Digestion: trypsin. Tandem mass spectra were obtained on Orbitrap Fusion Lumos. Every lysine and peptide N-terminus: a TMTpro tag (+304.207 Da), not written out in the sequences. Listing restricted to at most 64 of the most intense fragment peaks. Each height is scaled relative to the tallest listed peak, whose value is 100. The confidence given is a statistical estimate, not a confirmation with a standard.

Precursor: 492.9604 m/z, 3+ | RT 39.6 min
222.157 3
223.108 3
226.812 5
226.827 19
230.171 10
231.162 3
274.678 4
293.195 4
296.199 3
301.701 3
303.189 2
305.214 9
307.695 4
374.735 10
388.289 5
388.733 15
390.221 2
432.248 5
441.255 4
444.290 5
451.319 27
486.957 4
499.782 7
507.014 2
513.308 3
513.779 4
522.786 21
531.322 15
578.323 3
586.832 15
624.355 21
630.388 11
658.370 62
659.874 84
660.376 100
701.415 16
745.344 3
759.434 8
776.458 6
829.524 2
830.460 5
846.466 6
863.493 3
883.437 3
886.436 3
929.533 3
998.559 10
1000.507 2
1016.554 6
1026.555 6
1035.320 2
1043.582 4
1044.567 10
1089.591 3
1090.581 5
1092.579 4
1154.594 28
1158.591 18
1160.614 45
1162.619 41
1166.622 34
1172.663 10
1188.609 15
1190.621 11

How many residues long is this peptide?
Peptide length = 7 residues.

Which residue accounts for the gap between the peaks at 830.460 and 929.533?
Delta = 99.073; match: valine (V) (residue mass 99.068).

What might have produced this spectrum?
RSVESYK (prob. 99%)

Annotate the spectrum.
m/z 451.32: y1
m/z 701.42: y3
m/z 388.73: b4^2
m/z 531.32: b2-NH3
m/z 630.39: b3-NH3
m/z 998.56: y6-H2O
m/z 305.21: tag ion
m/z 759.43: b4-NH3
m/z 499.78: y6-H2O^2
m/z 776.46: b4
m/z 846.47: b5-NH3
m/z 1026.56: b6
m/z 1016.55: y6
m/z 830.46: y4
m/z 432.25: b5^2
m/z 486.96: p-H2O^3
m/z 513.78: b6^2
m/z 307.70: y2^2
m/z 274.68: b2^2
m/z 863.49: b5
m/z 929.53: y5
m/z 231.16: b1^2

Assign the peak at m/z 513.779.
You are looking at b6^2 at m/z 513.779, which corresponds to the first 6 residues (RSVESY), charge 2+.

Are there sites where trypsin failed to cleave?
1 in total, after R1.